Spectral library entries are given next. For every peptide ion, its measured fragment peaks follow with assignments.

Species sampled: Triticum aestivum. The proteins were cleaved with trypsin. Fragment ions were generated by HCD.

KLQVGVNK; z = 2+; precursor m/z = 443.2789
110.072 6
112.158 3
120.081 15
129.103 100 y1-H2O
130.087 16 y1-NH3
136.077 5
147.113 15 y1
155.082 4
175.119 7
177.104 9
185.165 4
197.165 8
209.094 5
212.141 3
225.772 10
226.120 13
228.134 4
242.150 4
242.188 3 b2
244.130 9 y2-NH3
261.157 13 y2
285.159 4 int QVG
328.180 4
353.221 5 b3-NH3
370.246 5 b3
417.247 13 y4
434.766 6 p-NH3++
454.394 4
469.317 4 b4
516.317 12 y5
541.335 5
617.259 6
625.415 5
626.376 4
627.351 10 y6-NH3
644.372 7 y6
673.328 7
739.438 4
740.434 5 y7-NH3
757.458 13 y7
Assignment confidence: 0.99